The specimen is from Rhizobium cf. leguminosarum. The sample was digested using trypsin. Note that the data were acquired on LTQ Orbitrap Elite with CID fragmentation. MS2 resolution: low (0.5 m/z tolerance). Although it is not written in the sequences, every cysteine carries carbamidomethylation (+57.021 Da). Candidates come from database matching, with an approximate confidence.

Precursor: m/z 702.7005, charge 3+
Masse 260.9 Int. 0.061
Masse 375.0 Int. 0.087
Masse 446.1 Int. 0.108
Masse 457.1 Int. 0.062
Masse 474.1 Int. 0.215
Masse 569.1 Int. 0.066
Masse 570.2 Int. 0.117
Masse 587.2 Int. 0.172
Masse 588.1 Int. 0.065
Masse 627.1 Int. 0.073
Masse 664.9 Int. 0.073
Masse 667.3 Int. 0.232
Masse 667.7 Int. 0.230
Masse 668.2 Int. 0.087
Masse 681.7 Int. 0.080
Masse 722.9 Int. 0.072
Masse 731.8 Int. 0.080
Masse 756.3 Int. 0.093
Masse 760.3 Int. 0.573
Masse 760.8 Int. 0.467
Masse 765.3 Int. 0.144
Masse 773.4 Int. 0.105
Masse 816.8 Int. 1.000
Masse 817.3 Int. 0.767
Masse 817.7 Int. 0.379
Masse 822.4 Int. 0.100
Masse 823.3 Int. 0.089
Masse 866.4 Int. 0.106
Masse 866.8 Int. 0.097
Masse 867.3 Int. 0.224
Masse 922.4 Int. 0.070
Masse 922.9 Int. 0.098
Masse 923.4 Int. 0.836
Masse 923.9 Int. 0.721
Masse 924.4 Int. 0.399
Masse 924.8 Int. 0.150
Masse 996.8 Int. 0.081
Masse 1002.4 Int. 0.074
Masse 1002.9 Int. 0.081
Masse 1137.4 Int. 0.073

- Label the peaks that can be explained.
  y7 765.3, y8 822.4, y11 1137.4, y13^2 667.3, y14^2 731.8, y15^2 760.3, y16^2 816.8, y17^2 866.4, y18^2 923.4, y19^2 996.8, y19^3 664.9, b3 375.0, b4 474.1, b5 587.2, b7 773.4, y14-H2O^2 722.9, b4-NH3 457.1, b5-NH3 570.2, b7-NH3 756.3, b17-H2O^2 867.3, a4 446.1, b5 isotope 588.1

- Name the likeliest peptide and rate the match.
  - IM[Oxidation]NVIGEPVDEAGPLVTAHK - 0.99

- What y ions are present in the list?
  y7, y8, y11, y13, y14, y15, y16, y17, y18 and y19.